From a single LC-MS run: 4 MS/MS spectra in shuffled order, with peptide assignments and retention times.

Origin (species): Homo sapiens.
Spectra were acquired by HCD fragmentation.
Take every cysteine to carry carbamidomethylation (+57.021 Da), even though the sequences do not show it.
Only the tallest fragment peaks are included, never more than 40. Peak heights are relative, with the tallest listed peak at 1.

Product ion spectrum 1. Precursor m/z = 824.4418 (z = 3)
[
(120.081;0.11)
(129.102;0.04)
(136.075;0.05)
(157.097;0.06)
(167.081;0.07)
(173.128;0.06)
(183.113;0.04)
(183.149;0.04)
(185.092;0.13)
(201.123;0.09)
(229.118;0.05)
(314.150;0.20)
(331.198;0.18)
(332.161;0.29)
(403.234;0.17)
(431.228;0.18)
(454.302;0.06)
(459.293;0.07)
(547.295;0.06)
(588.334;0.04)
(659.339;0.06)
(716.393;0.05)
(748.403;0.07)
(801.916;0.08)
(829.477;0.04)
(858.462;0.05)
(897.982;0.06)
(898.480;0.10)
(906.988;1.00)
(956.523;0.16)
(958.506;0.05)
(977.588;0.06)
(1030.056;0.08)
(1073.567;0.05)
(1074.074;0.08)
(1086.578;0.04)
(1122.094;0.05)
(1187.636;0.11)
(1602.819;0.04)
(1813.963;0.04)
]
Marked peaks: y3 (331.198), y4 (459.293), y5 (588.334), y6 (716.393), y7 (829.477), y9 (1086.578), y10 (1187.636), y14 (1602.819), y14^2+ (801.916), y15^2+ (858.462), y16^2+ (906.988), y17^2+ (956.523), y18^2+ (1030.056), y19^2+ (1073.567), y20^2+ (1122.094), y20^3+ (748.403), b2 (229.118), b6 (659.339), y1-H2O (129.102), y3-H2O^2+ (157.097), y16-H2O^2+ (897.982), y16-NH3^2+ (898.480), a2 (201.123), PS-H2O internal (167.081), PS internal (185.092), PSF-H2O internal (314.150), PSF internal (332.161), PSFV internal (431.228), imm(F) (120.081), y19^2+ iso1 (1074.074)
Rank 1: LDPSFVPITNSLTQELQEKPSK, probability 0.99
Eluted at 53.4 min

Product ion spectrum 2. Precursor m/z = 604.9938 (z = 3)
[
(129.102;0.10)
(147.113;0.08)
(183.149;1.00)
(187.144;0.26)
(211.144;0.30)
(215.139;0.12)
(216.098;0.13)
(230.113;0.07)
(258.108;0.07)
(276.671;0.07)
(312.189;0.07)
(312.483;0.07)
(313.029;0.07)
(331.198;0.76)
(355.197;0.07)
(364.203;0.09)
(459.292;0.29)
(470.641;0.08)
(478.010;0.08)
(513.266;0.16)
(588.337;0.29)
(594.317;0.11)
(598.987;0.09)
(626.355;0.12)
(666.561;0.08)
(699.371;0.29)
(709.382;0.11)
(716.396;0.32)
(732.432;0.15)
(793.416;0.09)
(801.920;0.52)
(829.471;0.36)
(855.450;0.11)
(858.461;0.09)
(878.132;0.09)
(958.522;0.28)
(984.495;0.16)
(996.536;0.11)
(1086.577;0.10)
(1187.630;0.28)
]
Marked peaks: y1 (147.113), y3 (331.198), y4 (459.292), y5 (588.337), y6 (716.396), y7 (829.471), y8 (958.522), y9 (1086.577), y10 (1187.630), y10^2+ (594.317), y14^2+ (801.920), y15^2+ (858.461), b2 (211.144), b3 (312.189), b5 (513.266), b6 (626.355), b8 (855.450), b9 (984.495), y1-H2O (129.102), y6-NH3 (699.371), y14-NH3^2+ (793.416), b7-H2O (709.382), a2 (183.149), precursor-H2O^3+ (598.987), IT-CO internal (187.144), IT internal (215.139), TN internal (216.098), TQ internal (230.113), QE internal (258.108), EKP internal (355.197)
Rank 1: PITNSLTQELQEKPSK, probability 0.99
Eluted at 56.7 min

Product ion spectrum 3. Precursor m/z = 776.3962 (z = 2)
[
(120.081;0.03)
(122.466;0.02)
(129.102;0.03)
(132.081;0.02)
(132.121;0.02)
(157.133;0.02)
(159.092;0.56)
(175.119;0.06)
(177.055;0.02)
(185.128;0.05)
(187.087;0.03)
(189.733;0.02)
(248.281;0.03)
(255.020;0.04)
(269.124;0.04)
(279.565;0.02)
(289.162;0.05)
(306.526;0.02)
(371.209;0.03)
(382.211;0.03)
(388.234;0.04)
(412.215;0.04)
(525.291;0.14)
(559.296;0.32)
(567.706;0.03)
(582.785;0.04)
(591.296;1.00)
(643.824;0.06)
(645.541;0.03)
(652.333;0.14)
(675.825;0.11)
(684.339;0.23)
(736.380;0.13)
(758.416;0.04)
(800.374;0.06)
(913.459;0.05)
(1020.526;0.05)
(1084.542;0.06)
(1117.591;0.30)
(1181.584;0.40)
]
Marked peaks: y1 (175.119), y2 (289.162), y3 (388.234), y6 (800.374), y7 (913.459), y9 (1084.542), y10 (1181.584), y10^2+ (591.296), y11^2+ (684.339), b2 (185.128), b3 (371.209), b10^2+ (582.785), y10-CH4SO (1117.591), y10-CH4SO^2+ (559.296), y11-CH4SO^2+ (652.333), y11-NH3^2+ (675.825), a2 (157.133), PGN internal (269.124), PGNI internal (382.211), imm(W) (159.092)
Rank 1: LAWPGNIM[+15.9949]QHVNR, probability 0.99
Eluted at 43.0 min

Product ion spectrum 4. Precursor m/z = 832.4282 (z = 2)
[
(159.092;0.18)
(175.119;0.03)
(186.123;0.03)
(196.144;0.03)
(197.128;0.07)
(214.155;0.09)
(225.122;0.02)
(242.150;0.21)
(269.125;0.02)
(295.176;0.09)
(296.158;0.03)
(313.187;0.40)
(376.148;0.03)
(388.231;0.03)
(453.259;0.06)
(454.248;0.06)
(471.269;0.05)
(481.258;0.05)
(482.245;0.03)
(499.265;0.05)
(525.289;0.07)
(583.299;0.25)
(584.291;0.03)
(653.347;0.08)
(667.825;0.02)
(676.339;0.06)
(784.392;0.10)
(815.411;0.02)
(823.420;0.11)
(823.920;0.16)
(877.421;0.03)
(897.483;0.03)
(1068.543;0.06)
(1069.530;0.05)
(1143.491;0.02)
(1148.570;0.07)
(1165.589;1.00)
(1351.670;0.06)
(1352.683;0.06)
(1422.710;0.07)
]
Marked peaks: y1 (175.119), y3 (388.231), y4 (525.289), y6 (784.392), y7 (897.483), y9 (1068.543), y10 (1165.589), y10^2+ (583.299), y11 (1351.670), y11^2+ (676.339), y12 (1422.710), b2 (242.150), b3 (313.187), b4 (499.265), b6 (653.347), y10-NH3 (1148.570), y11-NH3^2+ (667.825), b2-NH3 (225.122), b3-H2O (295.176), b3-NH3 (296.158), b4-H2O (481.258), b4-NH3 (482.245), a2 (214.155), a4 (471.269), precursor-H2O^2+ (823.420), precursor-NH3^2+ (823.920), PGN internal (269.125), imm(W) (159.092), y11 iso1 (1352.683)
Rank 1: QLAWPGNIMQHVNR, probability 0.99
Eluted at 48.9 min